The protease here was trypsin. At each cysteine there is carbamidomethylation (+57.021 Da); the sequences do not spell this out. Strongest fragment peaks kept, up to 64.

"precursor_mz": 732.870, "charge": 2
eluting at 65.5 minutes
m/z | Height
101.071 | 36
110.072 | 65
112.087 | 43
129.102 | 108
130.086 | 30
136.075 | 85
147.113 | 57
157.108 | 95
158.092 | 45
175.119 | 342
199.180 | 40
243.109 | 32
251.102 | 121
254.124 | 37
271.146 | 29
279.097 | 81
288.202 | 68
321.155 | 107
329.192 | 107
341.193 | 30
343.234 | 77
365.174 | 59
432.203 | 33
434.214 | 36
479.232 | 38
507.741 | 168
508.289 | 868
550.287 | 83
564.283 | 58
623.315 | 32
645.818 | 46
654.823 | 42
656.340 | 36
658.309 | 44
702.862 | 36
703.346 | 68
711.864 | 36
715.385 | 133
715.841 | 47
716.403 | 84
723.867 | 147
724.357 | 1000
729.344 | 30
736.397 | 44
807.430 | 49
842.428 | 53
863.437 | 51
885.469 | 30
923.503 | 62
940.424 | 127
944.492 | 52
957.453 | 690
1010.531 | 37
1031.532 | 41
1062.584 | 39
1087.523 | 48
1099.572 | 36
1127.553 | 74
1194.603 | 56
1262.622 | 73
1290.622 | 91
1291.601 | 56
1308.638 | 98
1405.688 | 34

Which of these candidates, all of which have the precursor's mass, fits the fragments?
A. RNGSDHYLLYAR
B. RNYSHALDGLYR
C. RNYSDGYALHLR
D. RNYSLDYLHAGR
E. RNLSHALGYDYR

B (RNYSHALDGLYR).

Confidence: 0.99
Fragment ions: y1 = 175.12, y4 = 508.29, y5 = 623.32, y6 = 736.40, y7 = 807.43, y8 = 944.49, y9 = 1031.53, y10 = 1194.60, y11 = 1308.64, y11++ = 654.82, b2 = 271.15, b3 = 434.21, b5 = 658.31, b6 = 729.34, b6++ = 365.17, b7 = 842.43, b8 = 957.45, b8++ = 479.23, b9++ = 507.74, b10 = 1127.55, b10++ = 564.28, b11 = 1290.62, b11++ = 645.82, y1-H2O = 157.11, y1-NH3 = 158.09, y2-NH3 = 321.16, y11-NH3 = 1291.60, b2-NH3 = 254.12, b8-NH3 = 940.42, a10 = 1099.57, a11 = 1262.62, prec-H2O++ = 723.87, prec-NH3++ = 724.36, internal YS = 251.10, immonium H = 110.07, immonium R-NH3 = 112.09, immonium Y = 136.08